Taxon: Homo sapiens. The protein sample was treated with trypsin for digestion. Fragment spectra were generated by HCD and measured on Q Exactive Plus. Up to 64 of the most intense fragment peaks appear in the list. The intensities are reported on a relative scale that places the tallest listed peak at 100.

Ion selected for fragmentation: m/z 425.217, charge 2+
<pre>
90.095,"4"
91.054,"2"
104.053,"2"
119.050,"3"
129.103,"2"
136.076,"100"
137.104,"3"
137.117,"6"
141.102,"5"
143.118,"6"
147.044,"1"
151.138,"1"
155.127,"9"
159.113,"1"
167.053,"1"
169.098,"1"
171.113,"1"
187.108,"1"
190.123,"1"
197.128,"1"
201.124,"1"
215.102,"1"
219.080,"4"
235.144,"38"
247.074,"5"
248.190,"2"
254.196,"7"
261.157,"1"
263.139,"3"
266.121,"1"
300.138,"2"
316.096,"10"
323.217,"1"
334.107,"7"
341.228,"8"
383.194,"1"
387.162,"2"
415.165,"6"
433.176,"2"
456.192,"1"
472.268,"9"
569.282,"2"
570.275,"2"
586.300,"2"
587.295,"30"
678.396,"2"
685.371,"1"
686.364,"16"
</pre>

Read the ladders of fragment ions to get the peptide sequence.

The 2+ precursor ion, m/z 425.217, has neutral mass 848.419 Da.

For the y series, read from the C-terminus and start from water plus a proton (19.018):
y1 155.127: +136.109 = K(+8.01)
y2 254.196: +99.069 = V
y3 341.228: +87.032 = S
y4 472.268: +131.040 = M
y5 587.295: +115.027 = D
y6 686.364: +99.069 = V
Gap from the last y ion to MH+: 163.06 = Y

The peptide that matches is YVDMSVK[+8.0142], with a calculated mass of 848.419 Da.

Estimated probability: 99%
Fragment matches:
m/z 104.053: Imm-M
m/z 136.076: Imm-Y
m/z 137.117: y1-18
m/z 155.127: y1
m/z 159.113: internal SV-28
m/z 169.098: internal SV-18
m/z 187.108: internal SV
m/z 215.102: internal VD
m/z 219.080: internal MS
m/z 235.144: a2
m/z 247.074: internal DM
m/z 254.196: y2
m/z 263.139: b2
m/z 316.096: internal DMS-18
m/z 323.217: y3-18
m/z 334.107: internal DMS
m/z 341.228: y3
m/z 433.176: internal VDMS
m/z 472.268: y4
m/z 569.282: y5-18
m/z 570.275: y5-17
m/z 587.295: y5
m/z 686.364: y6